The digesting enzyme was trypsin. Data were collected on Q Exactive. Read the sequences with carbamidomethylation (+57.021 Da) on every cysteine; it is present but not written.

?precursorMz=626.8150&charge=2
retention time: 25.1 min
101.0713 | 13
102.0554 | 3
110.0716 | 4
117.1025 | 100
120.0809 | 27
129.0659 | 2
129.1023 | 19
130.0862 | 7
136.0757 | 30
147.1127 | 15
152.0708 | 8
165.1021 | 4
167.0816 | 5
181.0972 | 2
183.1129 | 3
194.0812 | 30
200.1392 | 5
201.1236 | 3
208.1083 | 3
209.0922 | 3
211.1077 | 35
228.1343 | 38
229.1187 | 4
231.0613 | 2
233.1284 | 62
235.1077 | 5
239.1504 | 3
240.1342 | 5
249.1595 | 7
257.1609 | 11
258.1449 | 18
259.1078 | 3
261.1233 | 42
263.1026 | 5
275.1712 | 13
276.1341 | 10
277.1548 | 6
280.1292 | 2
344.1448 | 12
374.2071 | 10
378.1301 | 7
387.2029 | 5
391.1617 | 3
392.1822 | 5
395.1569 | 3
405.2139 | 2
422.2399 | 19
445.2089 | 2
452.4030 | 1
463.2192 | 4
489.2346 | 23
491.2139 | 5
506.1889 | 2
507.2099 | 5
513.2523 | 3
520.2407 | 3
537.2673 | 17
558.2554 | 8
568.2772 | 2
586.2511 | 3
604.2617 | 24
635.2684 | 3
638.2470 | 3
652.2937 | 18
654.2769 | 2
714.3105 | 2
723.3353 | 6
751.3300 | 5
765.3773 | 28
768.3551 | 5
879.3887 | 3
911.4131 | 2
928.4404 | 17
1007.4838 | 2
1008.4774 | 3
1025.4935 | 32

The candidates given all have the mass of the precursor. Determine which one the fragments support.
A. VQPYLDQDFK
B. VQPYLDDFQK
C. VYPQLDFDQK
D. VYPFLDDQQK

B fits best. Matched fragment ions of the b and y series: 8 for A, 10 for B, 5 for C and 2 for D.

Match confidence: 99%
Ion assignments:
101.0713: Imm-Q
120.0809: Imm-F
129.1023: y(1)-H2O
130.0862: y(1)-NH3
136.0757: Imm-Y
147.1127: y(1)
200.1392: a(2)
211.1077: b(2)-NH3
228.1343: b(2)
257.1609: y(2)-H2O
258.1449: y(2)-NH3
275.1712: y(2)
344.1448: int. LDD
374.2071: int. PYL
378.1301: int. DDF
391.1617: int. DFQ
392.1822: int. YLD
405.2139: y(3)-NH3
422.2399: y(3)
489.2346: int. PYLD
491.2139: int. LDDF
506.1889: int. DDFQ
507.2099: int. YLDD
513.2523: y(8)²⁺
520.2407: y(4)-NH3
537.2673: y(4)
568.2772: y(9)-H2O²⁺
604.2617: int. PYLDD
635.2684: y(5)-NH3
652.2937: y(5)
751.3300: int. PYLDDF
765.3773: y(6)
911.4131: y(7)-NH3
928.4404: y(7)
1007.4838: y(8)-H2O
1025.4935: y(8)